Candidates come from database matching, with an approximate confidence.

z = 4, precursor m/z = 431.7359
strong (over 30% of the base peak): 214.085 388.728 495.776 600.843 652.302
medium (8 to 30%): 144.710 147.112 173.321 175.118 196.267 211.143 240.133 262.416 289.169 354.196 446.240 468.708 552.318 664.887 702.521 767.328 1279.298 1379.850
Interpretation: FM[+15.9949]TKPLVDQGIFRR, almost certain
PTMs: oxidation on M2; Molecular formula: C78H126N22O20S; Error: -5.5 ppm; Taxon: Flavobacterium johnsoniae; Order not shown by the fragments: F1-T3, Q9-R13
Matched peaks: 175.118 (y1), 211.143 (internal PL), 388.728 (y6++), 446.240 (y7++), 495.776 (y8++), 552.318 (y9++), 600.843 (y10++), 664.887 (y11++)

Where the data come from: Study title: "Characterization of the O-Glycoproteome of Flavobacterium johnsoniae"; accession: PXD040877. Species sampled: Flavobacterium johnsoniae UW101. Recorded for this sample: strain: UW101; material: soluble fraction; extract: SDS-PAGE gel bands, trypsin digest. Protease for the digest: trypsin. Which instrument? Orbitrap Fusion Lumos.